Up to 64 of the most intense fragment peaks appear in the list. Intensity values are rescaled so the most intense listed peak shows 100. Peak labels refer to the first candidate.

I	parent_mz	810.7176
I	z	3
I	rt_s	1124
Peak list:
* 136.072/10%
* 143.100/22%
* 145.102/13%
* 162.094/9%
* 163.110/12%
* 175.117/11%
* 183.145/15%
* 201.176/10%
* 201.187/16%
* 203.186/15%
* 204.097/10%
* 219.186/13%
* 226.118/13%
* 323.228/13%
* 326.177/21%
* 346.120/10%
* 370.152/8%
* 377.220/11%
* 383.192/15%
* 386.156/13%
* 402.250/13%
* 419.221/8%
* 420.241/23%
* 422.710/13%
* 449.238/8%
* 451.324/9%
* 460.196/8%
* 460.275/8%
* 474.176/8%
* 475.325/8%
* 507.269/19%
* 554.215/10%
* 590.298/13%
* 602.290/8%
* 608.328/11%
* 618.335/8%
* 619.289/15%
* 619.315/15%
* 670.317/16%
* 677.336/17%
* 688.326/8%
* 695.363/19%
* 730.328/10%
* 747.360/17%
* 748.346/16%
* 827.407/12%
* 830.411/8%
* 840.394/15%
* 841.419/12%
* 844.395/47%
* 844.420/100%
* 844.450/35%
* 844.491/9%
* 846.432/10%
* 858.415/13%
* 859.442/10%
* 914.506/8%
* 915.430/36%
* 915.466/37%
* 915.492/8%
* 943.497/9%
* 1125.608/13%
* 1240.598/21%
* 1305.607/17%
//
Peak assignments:
175.12,y1
346.12,int. QC[Carbamidomethyl]G
383.19,int. GPLD
402.25,y3
420.24,b1
422.71,y7²⁺
474.18,int. QC[Carbamidomethyl]GQ
507.27,b2
590.30,b3-H2O
608.33,b3
619.29,y5
677.34,b4-H2O
695.36,b4
730.33,y6-NH3
747.36,y6
840.39,b5-H2O
844.42,y7
858.42,b5
915.43,b6
1240.60,b9
Match: [iTRAQ8plex]-DSTSYGPLDC[Carbamidomethyl]SVPQC[Carbamidomethyl]GQVR (near certain)
PTMs: an iTRAQ 8-plex tag on the N-terminus, carbamidomethylation on C10 and carbamidomethylation on C15
Calculated mass: 2429.1258 Da
Precursor mass error: +2.1 ppm
Backbone bonds with an ion: 12 of 18
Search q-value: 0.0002
Observed mass: 2429.131 Da

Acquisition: Species: Arachis hypogaea. The sample: run type: fraction series; material: shell; extract: high-pH reversed-phase peptide fraction; itraq channels: mixed treatment conditions. Protease: trypsin. Instrument | TripleTOF 5600.